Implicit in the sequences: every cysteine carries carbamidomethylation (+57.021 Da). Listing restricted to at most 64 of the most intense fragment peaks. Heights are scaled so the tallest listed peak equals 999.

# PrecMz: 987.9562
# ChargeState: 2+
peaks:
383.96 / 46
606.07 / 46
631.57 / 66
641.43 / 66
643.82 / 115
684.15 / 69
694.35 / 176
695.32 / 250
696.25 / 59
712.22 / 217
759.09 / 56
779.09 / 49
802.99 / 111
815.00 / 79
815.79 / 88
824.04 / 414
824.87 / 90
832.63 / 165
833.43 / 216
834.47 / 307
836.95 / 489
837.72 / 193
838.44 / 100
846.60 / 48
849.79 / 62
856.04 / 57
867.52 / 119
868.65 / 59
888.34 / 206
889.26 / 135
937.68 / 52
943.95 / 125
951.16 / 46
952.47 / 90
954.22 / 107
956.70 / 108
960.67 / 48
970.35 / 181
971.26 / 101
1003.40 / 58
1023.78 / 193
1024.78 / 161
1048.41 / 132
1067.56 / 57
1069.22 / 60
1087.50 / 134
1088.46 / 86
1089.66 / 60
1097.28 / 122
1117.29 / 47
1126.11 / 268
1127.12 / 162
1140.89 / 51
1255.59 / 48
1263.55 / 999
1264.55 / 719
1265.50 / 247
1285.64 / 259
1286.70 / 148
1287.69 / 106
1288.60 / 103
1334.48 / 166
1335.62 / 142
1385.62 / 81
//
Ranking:
  GLASPNTAPYDPAEAESER | probable
PTMs: none | Formula: C83H127N23O33 | Backbone bonds with an ion: 7 of 18 | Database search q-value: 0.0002 | Protein match: Histone deacetylase domain-containing protein (CHLRE_11g477800v5, A0A2K3D8H4) | Organism: Chlamydomonas reinhardtii | Residues the ladder does not order: G1-A3, P5-T7, P9-Y10, P12-A13, E14-R19
Matched peaks: 641.43 [b7], 694.35 [b8-H2O], 695.32 [b8-NH3], 696.25 [b8-NH3 isotope], 712.22 [b8], 815.00 [y15-H2O²⁺], 824.04 [y15²⁺], 867.52 [y16²⁺], 888.34 [y8], 889.26 [y8 isotope], 1003.40 [y9], 1087.50 [b11], 1088.46 [b11 isotope], 1255.59 [b13], 1263.55 [y11], 1264.55 [y11 isotope], 1334.48 [y12], 1335.62 [y12 isotope]

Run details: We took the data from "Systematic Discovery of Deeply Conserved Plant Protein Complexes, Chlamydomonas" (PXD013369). The sample under study is from Chlamydomonas reinhardtii. Co-fractionation mass spectrometry (CF-MS) of Chlamydomonas reinhardtii native protein extracts, used to find conserved plant protein complexes. Whole-organism extract of strain UTEX 90 was separated by size exclusion and by ion exchange chromatography. An attempted nuclear extract of the cell-wall-less strain UTEX 2337 was separated by size exclusion. Each fraction was analysed by LC-MS/MS. Conditions of this sample: run type: fraction series; strain: UTEX 2337 (cell wall-less); material: whole cells; extract: nuclear extract (CelLytic PN kit); method: size exclusion fractionation (BioSep-SEC-s4000), Orbitrap Fusion; fraction: 14. The sample was digested using trypsin. Fragment tolerance: 0.5 m/z.